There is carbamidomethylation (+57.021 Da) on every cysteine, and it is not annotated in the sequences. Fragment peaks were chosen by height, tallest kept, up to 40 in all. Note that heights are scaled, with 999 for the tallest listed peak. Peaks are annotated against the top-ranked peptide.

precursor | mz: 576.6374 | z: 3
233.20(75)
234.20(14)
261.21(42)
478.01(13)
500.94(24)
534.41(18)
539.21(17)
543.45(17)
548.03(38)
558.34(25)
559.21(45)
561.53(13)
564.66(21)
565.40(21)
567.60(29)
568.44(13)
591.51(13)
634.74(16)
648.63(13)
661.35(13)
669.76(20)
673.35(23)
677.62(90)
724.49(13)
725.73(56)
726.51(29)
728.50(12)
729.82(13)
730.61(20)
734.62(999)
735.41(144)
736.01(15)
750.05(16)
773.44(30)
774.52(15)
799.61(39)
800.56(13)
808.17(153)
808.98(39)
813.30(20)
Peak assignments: 734.62 is y13(2+), 808.17 is y14(2+), 677.62 is y12(2+), 233.20 is a2, 261.21 is b2
Likeliest peptide: LFNGDTVEEIVHNLK
ID confidence: fairly high
Other contenders: -
Molecular formula: C77H122N20O25
Mass error: +0.8 ppm
Matched intensity: 61%
Bonds covered: 3 of 14
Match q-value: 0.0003
Residues whose order the peaks leave open: G4-K15

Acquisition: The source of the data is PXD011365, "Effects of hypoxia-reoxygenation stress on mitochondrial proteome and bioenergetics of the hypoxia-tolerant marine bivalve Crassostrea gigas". The analysed material came from Magallana gigas. Sample details: material: gill mitochondria; extract: phosphoprotein-enriched mitochondrial proteins. Protein digestion was performed with trypsin. Low-resolution MS/MS; allow 0.5 m/z on fragment masses.